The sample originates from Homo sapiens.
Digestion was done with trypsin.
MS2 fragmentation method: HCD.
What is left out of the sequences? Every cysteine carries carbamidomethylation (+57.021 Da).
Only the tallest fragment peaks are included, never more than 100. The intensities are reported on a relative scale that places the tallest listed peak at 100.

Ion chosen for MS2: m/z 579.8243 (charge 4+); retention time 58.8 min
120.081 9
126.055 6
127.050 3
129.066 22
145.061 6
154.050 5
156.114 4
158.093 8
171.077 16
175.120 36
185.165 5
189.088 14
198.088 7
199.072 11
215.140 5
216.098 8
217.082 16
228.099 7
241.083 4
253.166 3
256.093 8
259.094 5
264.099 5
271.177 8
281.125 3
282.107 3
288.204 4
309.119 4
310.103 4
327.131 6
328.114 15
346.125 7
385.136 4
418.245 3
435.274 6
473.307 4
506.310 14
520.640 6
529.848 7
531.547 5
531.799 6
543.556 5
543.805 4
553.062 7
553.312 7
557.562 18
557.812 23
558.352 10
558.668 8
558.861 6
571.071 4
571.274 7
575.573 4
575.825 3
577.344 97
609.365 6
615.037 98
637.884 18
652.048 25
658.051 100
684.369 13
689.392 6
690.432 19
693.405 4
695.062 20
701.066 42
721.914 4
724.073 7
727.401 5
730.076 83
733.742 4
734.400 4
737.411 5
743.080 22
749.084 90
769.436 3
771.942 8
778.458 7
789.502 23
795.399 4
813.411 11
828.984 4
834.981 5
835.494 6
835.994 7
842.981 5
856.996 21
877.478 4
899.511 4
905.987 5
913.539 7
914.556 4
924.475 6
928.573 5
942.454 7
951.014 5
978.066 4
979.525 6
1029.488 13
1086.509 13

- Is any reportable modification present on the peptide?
  Nope.

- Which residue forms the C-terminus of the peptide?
  R, that is, arginine.

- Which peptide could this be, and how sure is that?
  AGSEELGLREDTLRVLAAFLR 99%

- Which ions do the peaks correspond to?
  - 175.12: y1
- 288.20: y2
- 435.27: y3
- 506.31: y4
- 577.34: y5
- 690.43: y6
- 789.50: y7
- 473.31: y8^2
- 529.85: y9^2
- 637.88: y11^2
- 520.64: y13^3
- 615.04: y16^3
- 658.05: y17^3
- 701.07: y18^3
- 730.08: y19^3
- 749.08: y20^3
- 129.07: b2
- 216.10: b3
- 905.99: b17^2
- 158.09: y1-NH3
- 271.18: y2-NH3
- 418.25: y3-NH3
- 928.57: y8-NH3
- 693.41: y12-H2O^2
- 771.94: y13-NH3^2
- 857.00: y15-NH3^2
- 913.54: y16-NH3^2
- 978.07: y17-NH3^2
- 198.09: b3-H2O
- 327.13: b4-H2O
- 575.57: prec-NH3^4
- 127.05: internal GS-H2O
- 145.06: internal GS
- 189.09: internal SE-CO
- 199.07: internal SE-H2O
- 215.14: internal TL
- 217.08: internal SE
- 241.08: internal EE-H2O
- 259.09: internal EE
- 328.11: internal SEE-H2O
- 346.13: internal SEE
- 120.08: F immonium
- 575.83: prec-NH3^4 iso1

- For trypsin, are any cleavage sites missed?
  2, located after R9 and R14.

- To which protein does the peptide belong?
  Bcl-2-like protein 12 (BCL2L12, Q9HB09), residues 2 to 22.

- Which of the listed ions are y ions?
  y1, y2, y3, y4, y5, y6, y7, y8, y9, y11, y13, y16, y17, y18, y19 and y20.

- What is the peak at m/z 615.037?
  The signal at m/z 615.037 is annotated y16^3: the last 16 residues (LGLREDTLRVLAAFLR), charge 3+.